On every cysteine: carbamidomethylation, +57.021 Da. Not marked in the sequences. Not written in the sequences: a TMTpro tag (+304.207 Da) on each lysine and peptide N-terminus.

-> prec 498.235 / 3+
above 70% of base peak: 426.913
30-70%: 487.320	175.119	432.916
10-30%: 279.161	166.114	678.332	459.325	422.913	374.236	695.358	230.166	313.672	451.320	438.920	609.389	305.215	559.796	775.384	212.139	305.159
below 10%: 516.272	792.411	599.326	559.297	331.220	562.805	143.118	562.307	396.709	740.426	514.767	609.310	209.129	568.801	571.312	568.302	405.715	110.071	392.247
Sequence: S[Phospho]LPSS[Phospho]PERR
Confidence: 85%
Next best: SLPS[Phospho]S[Phospho]PERR - 10%
Positional isomers that this scan does not fully resolve.
Modified residues: phosphorylation on S1 and phosphorylation on S5; Intensity explained: 30%; Source protein: Protein phosphatase 1 regulatory subunit 3D (PPP1R3D, O95685); Protein's organism: Homo sapiens; Neutral mass: 1491.683 Da
Annotation for the first candidate: b2-H3PO4 (487.320) | y1 (175.119) | y4++ (279.161) | y2++ (166.114) | y5-H3PO4++ (313.672) | cleaved tag (305.215) | y2 (331.220) | y7-H3PO4++ (405.715)

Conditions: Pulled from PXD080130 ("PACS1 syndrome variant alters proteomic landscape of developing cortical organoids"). Sample: Homo sapiens. Sample details: material: cortical organoids. Protease: trypsin. Acquisition details: instrument Orbitrap Fusion Lumos, fragmentation HCD.